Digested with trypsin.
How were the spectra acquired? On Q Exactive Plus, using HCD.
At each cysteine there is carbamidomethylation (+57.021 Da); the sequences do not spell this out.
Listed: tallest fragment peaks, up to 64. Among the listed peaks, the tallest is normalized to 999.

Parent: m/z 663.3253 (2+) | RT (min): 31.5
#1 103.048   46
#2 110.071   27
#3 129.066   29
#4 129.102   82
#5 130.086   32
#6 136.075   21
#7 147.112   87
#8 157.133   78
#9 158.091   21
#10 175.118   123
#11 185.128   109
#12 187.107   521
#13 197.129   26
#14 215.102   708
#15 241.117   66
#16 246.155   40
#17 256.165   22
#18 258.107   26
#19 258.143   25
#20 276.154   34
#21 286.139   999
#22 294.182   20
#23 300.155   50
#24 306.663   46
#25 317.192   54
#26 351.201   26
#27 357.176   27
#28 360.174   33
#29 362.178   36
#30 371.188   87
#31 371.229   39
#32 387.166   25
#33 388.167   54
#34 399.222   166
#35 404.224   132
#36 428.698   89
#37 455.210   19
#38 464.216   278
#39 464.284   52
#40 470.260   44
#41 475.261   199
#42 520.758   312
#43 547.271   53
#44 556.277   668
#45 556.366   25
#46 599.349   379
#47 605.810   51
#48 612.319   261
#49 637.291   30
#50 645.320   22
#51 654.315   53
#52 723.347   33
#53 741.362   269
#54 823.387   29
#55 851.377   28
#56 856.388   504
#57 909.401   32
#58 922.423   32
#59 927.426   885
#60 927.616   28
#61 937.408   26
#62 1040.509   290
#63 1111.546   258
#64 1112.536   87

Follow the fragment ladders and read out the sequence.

The precursor's neutral mass is 1324.636 Da, given m/z 663.3253 and charge 2+.

Reading from the C-terminal end, the y series starts at water plus a proton (19.018):
y1 175.118: +156.100 = R
y2 246.155: +71.037 = A
y3 317.192: +71.037 = A
y4 404.224: +87.032 = S
y5 475.261: +71.037 = A
y6 612.319: +137.058 = H
y7 741.362: +129.043 = E
y8 856.388: +115.026 = D
y9 927.426: +71.038 = A
y10 1040.509: +113.083 = L/I
y11 1111.546: +71.037 = A
Remainder from the last y ion to MH+: 214.10 = a mass that would fit D + V

We read the b series from the N-terminus, starting from a proton (1.007):
b2 215.102: +214.095 = a mass that would fit D + V
b3 286.139: +71.037 = A
b4 399.222: +113.083 = L/I
b5 470.260: +71.038 = A
b? 922.423: +452.163 = residues not identified by this step

That gives [214.095 Da]ALADEHASAAR; these steps do not settle the rest. L = Leu or Ile.

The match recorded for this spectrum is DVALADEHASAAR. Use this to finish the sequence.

DV weighs 214.095, for the gap of 214.095.
Whole peptide: calculated 1324.637 Da, measured 1324.636.

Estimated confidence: very high, 99%
Explained peaks: 286.139 b3, 927.426 y9, 215.102 b2, 556.277 y11²⁺, 187.107 a2, 856.388 y8, 520.758 y10²⁺, 1040.509 y10, 464.216 y9²⁺, 741.362 y7, 612.319 y6, 1111.546 y11, 475.261 y5, 399.222 b4, 404.224 y4, 175.118 y1, 185.128 int AL, 428.698 y8²⁺, 371.188 y7²⁺, 157.133 int AL-CO, 317.192 y3, 654.315 parent-H2O²⁺, 547.271 y11-H2O²⁺, 605.810 y12²⁺, 300.155 int LAD, 306.663 y6²⁺, 470.260 b5, 246.155 y2, 371.229 a4, 362.178 y7-H2O²⁺, 723.347 y7-H2O, 922.423 b9, 110.071 immonium H, 258.143 a3, 256.165 int ALA, 158.091 y1-NH3, 455.210 y9-H2O²⁺